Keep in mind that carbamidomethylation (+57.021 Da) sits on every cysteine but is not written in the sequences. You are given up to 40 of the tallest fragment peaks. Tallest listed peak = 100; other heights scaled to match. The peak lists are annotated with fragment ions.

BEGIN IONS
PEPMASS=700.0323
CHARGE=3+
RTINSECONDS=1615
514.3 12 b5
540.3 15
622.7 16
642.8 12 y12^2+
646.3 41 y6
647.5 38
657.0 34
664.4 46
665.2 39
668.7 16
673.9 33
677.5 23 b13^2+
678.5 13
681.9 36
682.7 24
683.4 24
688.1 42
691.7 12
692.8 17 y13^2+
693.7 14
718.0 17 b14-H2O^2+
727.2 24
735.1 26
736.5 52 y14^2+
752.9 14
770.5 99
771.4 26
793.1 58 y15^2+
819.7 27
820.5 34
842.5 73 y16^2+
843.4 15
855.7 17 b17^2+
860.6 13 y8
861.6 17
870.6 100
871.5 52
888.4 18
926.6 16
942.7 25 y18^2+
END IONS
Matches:
- VDTVVISTQHSADVDAATIR - 99%
Molecular formula: C88H148N26O33; Error: +2.3 ppm; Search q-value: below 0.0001; Protein match: S-adenosylmethionine synthase (metK, A0AAC9QVN8); Protein positions: 191-210; Precursor neutral mass: 2097.075 Da; Stretches of unproven order: V1-D2, T3-V4, Q9-A12, D15-A17, T18-R20

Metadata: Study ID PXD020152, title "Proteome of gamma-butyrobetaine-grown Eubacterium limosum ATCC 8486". Sample source (organism): Eubacterium limosum. Protein digestion was performed with trypsin. Acquired on Orbitrap Fusion. Fragment m/z values are accurate only to about 0.5.